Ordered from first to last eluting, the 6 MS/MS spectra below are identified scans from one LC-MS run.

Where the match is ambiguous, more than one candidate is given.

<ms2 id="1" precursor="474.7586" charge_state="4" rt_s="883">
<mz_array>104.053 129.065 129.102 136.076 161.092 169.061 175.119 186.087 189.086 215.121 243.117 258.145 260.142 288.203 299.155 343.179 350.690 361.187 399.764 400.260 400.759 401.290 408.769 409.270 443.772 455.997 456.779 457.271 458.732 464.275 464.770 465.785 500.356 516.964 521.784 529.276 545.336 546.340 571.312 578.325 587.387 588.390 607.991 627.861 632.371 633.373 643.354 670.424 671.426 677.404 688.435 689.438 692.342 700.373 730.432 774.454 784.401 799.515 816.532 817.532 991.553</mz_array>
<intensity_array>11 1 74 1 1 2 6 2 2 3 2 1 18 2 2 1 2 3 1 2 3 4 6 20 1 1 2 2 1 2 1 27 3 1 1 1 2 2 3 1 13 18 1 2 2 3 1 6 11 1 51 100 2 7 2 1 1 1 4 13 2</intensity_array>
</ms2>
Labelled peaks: y6+ at 700.373, y6++ at 350.690, y8++ +VK at 464.275, y9++ +D at 521.784, y10++ +I at 578.325, y11++ +V at 627.861, b2+ +GQ at 186.087, y1-H2O+ at 129.102, b2-NH3+ at 169.061, immonium Y at 136.076
Peptide: GQYGHVVIDVKPNERGK (0.90)
Further peaks fit a co-eluting peptide: MKTSVLIR, charge 2, m/z 474.29; its peaks: y1+ at 175.119, b2+ at 260.142, y2+ at 288.203, b3+ at 361.187, y3+ at 401.290, y4+ at 500.356, y5+ at 587.387, y6+ at 688.435, y7+ at 816.532

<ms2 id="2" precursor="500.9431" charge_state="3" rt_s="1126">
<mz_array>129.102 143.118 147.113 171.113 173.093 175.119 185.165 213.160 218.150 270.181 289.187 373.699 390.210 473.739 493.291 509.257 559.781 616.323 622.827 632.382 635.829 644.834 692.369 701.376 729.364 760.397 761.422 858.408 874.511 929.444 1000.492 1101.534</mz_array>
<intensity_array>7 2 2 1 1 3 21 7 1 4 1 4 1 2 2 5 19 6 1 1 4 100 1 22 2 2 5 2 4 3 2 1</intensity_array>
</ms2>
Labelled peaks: y1+ +R at 175.119, y3+ +QS at 390.210, y6++ +ARE at 373.699, y8++ +AE at 473.739, y9++ +A at 509.257, y10++ +T at 559.781, y11++ +L at 616.323, y12++ +G at 644.834, y13++ +L at 701.376, b2+ +VL at 213.160, b3+ +G at 270.181, y6-NH3+ at 729.364, y7-NH3+ at 858.408, y8-NH3+ at 929.444, y10-NH3+ at 1101.534, y12-H2O++ at 635.829, y13-H2O++ at 692.369, a2+ at 185.165, internal-LG-CO at 143.118, internal-LG at 171.113, internal-TA at 173.093
Peptide: VLGLTAAEAREQSR (0.99)
Further peaks fit a co-eluting peptide: KLEVMIAAK, charge 2, m/z 501.81; its peaks: y1+ at 147.113, y2+ at 218.150, y3+ at 289.187, y6+ at 632.382, y7+ at 761.422, y8+ at 874.511

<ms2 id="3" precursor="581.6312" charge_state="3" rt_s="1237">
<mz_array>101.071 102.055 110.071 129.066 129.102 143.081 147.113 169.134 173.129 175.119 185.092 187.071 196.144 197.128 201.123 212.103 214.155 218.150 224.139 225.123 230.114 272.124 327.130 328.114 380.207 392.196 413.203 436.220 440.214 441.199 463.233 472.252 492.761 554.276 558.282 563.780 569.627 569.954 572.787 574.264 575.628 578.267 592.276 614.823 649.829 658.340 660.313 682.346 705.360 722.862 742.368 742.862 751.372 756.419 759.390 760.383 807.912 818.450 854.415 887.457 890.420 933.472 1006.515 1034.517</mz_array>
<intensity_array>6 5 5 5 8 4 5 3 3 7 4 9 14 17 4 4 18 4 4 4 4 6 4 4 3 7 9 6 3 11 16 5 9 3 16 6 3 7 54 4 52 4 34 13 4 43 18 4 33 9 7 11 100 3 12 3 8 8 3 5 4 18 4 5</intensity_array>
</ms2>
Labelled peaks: y1+ +R at 175.119, y5+ at 578.267, y7++ +HR at 436.220, y8++ +L at 492.761, y9++ +M at 558.282, y10++ +L at 614.823, y11++ +S at 658.340, y12++ +E at 722.862, y13++ +G at 751.372, y14++ +I at 807.912, y11-NH3++ at 649.829, y13-H2O++ at 742.368, y13-NH3++ at 742.862, b2-H2O+ at 224.139, b2-NH3+ at 225.123, a1+ at 101.071, a2+ at 214.155, prec-H2O+++ at 575.628, internal-SL-CO at 173.129, internal-GE at 187.071, internal-SL at 201.123, immonium E at 102.055, immonium H at 110.071
Peptide: QIGESLMLHRGMNTR (0.99)

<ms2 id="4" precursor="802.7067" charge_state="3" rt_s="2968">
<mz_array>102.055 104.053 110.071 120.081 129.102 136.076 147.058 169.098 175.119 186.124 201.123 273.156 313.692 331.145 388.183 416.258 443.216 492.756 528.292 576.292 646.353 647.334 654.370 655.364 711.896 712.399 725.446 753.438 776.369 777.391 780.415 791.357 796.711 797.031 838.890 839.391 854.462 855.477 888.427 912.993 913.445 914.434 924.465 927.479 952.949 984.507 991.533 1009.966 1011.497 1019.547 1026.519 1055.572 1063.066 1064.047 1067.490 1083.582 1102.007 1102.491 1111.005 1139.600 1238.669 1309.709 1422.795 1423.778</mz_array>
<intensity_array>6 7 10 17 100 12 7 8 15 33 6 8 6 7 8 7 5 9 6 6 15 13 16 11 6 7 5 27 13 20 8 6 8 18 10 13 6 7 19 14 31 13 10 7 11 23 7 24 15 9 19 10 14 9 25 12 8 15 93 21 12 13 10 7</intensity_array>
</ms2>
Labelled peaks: y1+ +R at 175.119, y3+ +LQ at 416.258, y5+ +TE at 646.353, y6+ +M at 777.391, y7+ +F at 924.465, y8+ +S at 1011.497, y13++ at 838.890, y14++ +V at 888.427, y15++ +E at 952.949, y16++ +N at 1009.966, y17++ +D at 1067.490, y18++ +S at 1111.005, b2+ +GK at 186.124, b3+ +S at 273.156, b4+ +D at 388.183, y18-H2O++ at 1102.007, y18-NH3++ at 1102.491, b2-NH3+ at 169.098, prec-H2O+++ at 796.711, prec-NH3+++ at 797.031, immonium E at 102.055, immonium M at 104.053, immonium F at 120.081, y13++ isotope at 839.391
Peptide: GKSDNEVMRFCQSFMTELQR (0.99)

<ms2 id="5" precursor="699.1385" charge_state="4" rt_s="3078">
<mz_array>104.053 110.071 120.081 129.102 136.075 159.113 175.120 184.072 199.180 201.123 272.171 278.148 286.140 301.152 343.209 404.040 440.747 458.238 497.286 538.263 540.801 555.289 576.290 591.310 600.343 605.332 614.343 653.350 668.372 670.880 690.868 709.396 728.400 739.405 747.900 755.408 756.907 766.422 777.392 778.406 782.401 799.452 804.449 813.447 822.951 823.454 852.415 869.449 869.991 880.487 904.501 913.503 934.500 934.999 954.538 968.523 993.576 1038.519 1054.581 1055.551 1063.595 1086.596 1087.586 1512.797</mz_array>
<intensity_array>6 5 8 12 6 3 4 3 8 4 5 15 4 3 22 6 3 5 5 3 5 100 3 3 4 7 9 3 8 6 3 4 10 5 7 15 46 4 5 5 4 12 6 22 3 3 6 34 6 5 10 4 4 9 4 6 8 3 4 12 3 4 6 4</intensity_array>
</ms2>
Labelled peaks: y1+ +R at 175.120, y2+ +P at 272.171, y3+ +A at 343.209, y4+ +D at 458.238, y5+ +P at 555.289, y5++ at 278.148, y6+ +I at 668.372, y7+ +S at 755.408, y8+ +N at 869.449, y9+ +V at 968.523, y10+ +S at 1055.551, b8+ at 880.487, b8++ at 440.747, b9+ +I at 993.576, b9++ at 497.286, b10++ +S at 540.801, b11++ +F at 614.343, b12++ +L at 670.880, b13++ +D at 728.400, b14+ +G at 1512.797, b14++ at 756.907, b15++ +I at 813.447, b16++ +L at 869.991, b17++ +S at 913.503, b20++ +VNS at 1063.595, b20+++ at 709.396, y5-NH3+ at 538.263, y8-NH3+ at 852.415, y10-NH3+ at 1038.519, b11-H2O++ at 605.332, b14-H2O++ at 747.900, b15-H2O++ at 804.449, b17-H2O++ at 904.501, b18-NH3++ at 954.538, b20-H2O++ at 1054.581, internal-IS at 201.123, internal-LDG at 286.140, internal-SVN at 301.152, immonium H at 110.071, immonium F at 120.081
Peptide: SKIELHTAISFLDGILSVNSIPDAPR (0.98)

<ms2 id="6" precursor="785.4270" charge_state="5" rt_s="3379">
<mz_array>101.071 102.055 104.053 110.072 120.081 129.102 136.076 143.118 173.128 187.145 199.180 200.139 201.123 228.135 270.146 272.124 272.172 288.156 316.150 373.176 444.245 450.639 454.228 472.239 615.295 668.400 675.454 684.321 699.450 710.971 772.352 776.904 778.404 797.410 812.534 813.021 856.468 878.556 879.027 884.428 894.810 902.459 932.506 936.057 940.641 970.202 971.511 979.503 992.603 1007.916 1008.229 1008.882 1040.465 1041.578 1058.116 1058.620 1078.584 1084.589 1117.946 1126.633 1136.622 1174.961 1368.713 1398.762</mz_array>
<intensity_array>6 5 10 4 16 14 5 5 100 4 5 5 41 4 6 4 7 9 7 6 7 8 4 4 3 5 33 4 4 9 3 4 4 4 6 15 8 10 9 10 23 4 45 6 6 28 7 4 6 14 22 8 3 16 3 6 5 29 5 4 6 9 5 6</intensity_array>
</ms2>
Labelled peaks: y2+ +PR at 272.172, y6+ at 699.450, y7+ +I at 812.534, y8+ +K at 940.641, y12++ at 675.454, y12+++ at 450.639, y13++ +A at 710.971, y15++ +GF at 813.021, y17++ +DM at 936.057, y18++ +L at 992.603, y19++ +M at 1058.116, y20++ +H at 1126.633, y23+++ +EAD at 856.468, y24+++ +D at 894.810, y25+++ +L at 932.506, y26+++ +I at 970.202, y28+++ +TL at 1041.578, y29+++ +E at 1084.589, y31+++ +GV at 1136.622, y32+++ +D at 1174.961, b2+ +TV at 201.123, b3+ +S at 288.156, b9+ at 902.459, b3-H2O+ at 270.146, b9-H2O+ at 884.428, a2+ at 173.128, internal-DGV at 272.124, internal-SLD at 316.150, internal-SLDG at 373.176, immonium E at 102.055, immonium M at 104.053, immonium H at 110.072, immonium F at 120.081, y19++ isotope at 1058.620
Peptide: TVSLDGVETLILDEADHMLDMGFAPALKKIVSKIPR (0.99)

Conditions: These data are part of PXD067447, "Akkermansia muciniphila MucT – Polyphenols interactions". The sample was obtained from Akkermansia muciniphila ATCC BAA-835. Experimental condition: strain: MucT (ATCC BAA-835); material: cells; medium: basal medium; treatment: vehicle control; time: 12 h. The digestion used trypsin. Run on Orbitrap Exploris 480, fragmented with HCD.